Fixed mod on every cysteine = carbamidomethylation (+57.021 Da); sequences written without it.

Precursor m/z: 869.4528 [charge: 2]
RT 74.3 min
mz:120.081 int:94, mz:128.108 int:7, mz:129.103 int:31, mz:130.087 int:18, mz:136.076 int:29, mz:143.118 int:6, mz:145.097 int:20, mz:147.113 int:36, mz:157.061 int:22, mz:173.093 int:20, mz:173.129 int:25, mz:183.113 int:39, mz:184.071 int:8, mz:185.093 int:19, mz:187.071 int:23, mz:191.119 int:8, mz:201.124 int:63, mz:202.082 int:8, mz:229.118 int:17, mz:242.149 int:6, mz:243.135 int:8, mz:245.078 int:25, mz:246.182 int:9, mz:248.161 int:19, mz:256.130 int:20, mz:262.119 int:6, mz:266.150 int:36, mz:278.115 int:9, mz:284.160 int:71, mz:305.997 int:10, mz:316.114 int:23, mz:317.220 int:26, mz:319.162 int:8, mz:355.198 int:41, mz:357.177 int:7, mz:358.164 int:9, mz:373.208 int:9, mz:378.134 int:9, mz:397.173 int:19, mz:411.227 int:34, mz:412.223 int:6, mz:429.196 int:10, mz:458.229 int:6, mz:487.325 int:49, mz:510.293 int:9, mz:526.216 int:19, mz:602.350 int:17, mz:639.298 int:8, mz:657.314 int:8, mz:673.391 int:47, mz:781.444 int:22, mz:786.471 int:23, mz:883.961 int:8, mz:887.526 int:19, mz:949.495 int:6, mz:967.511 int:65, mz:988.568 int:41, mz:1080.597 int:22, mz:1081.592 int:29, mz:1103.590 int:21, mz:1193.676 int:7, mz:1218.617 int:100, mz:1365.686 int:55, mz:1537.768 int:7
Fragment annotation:
| m/z | ion |
|---|---|
| 147.11 | y1+ +K |
| 246.18 | y2+ +V |
| 317.22 | y3+ +A |
| 487.33 | y5+ +GI |
| 602.35 | y6+ +D |
| 673.39 | y7+ +A |
| 786.47 | y8+ +I |
| 887.53 | y9+ +T |
| 988.57 | y10+ +T |
| 1103.59 | y11+ +D |
| 1218.62 | y12+ +N[+0.9840] |
| 1365.69 | y13+ +F |
| 1537.77 | y15+ +TA |
| 201.12 | b2+ +VT |
| 373.21 | b4+ +TA |
| 129.10 | y1-H2O+ |
| 130.09 | y1-NH3+ |
| 183.11 | b2-H2O+ |
| 284.16 | b3-H2O+ |
| 355.20 | b4-H2O+ |
| 173.13 | a2+ |
| 145.10 | int(TA-CO) |
| 173.09 | int(TA) |
| 187.07 | int(AD) |
| 242.15 | int(GIA) |
| 357.18 | int(IADG) |
| 120.08 | imm F |
Candidate peptides: {"VTTAFN[+0.9840]DTTIADGIAVK": "confident"}
PTMs: deamidation on N6 | Calculated mass: 1736.8832 Da | Error: +4.5 ppm | Intensity explained: 61% | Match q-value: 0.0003 | Protein: L-threonine dehydratase catabolic TdcB (tdcB, Q182J9) | Residues: 221-237 | Organism: Clostridioides difficile | Order not shown by the fragments: V1-T2, T3-A4, G13-I14

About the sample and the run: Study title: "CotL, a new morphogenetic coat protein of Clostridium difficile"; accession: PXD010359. The sample is from Clostridioides difficile 630. Cleavage enzyme: trypsin. For these measurements the instrument was Q Exactive HF and fragmentation was done by HCD.